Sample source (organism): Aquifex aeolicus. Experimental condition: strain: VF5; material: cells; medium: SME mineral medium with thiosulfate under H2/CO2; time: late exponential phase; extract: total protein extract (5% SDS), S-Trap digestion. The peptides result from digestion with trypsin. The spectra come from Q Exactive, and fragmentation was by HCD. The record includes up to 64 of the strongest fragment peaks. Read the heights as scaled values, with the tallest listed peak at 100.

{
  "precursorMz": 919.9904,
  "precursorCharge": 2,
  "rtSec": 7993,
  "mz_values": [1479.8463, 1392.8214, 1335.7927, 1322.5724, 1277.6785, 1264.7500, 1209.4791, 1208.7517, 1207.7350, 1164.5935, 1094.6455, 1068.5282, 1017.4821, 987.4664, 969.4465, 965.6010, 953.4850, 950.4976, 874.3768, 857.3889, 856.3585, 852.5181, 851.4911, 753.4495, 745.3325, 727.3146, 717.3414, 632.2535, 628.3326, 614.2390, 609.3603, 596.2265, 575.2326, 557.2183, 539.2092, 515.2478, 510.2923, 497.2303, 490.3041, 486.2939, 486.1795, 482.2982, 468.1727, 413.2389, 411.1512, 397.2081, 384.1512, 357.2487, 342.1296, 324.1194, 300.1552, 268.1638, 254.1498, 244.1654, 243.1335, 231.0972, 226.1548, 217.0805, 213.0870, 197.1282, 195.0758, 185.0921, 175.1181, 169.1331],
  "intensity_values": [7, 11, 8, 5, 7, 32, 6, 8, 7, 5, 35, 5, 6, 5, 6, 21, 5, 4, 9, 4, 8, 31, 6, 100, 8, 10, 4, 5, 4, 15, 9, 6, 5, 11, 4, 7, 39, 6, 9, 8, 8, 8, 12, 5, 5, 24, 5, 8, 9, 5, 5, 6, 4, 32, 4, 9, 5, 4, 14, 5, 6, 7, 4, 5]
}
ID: ETESGAGLEIVPGIEIPK
Match probability: 99%
Next best: nothing close
Modified residues: none
Chemical formula: C81H135N19O29
Calculated mass: 1837.9673 Da
Mass error: -0.6 ppm
Share of listed intensity explained: 78%
Source protein: Cytochrome oxidase d subunit I (cydA, O67370)
Protein positions: 262-279
Protein's organism: Aquifex aeolicus
Neutral mass: 1837.966 Da
Termini: one end was not made by the enzyme
Identified fragments: 169.1331 (internal VP-CO), 197.1282 (internal VP), 213.0870 (b(2)-H2O), 217.0805 (internal ES), 226.1548 (y(2)-H2O), 231.0972 (b(2)), 243.1335 (internal LE), 244.1654 (y(2)), 254.1498 (internal VPG), 268.1638 (internal PGI), 300.1552 (internal GLE), 342.1296 (b(3)-H2O), 357.2487 (y(3)), 397.2081 (internal PGIE), 413.2389 (internal GLEI), 486.1795 (b(5)-H2O), 486.2939 (y(4)), 510.2923 (internal PGIEI), 557.2183 (b(6)-H2O), 575.2326 (b(6)), 614.2390 (b(7)-H2O), 632.2535 (b(7)), 717.3414 (a(8)), 727.3146 (b(8)-H2O), 745.3325 (b(8)), 753.4495 (y(7)), 852.5181 (y(8)), 856.3585 (b(9)-H2O), 874.3768 (b(9)), 965.6010 (y(9)), 969.4465 (b(10)-H2O), 987.4664 (b(10)), 1068.5282 (b(11)-H2O), 1094.6455 (y(10)), 1207.7350 (y(11)), 1264.7500 (y(12)), 1335.7927 (y(13)), 1392.8214 (y(14)), 1479.8463 (y(15))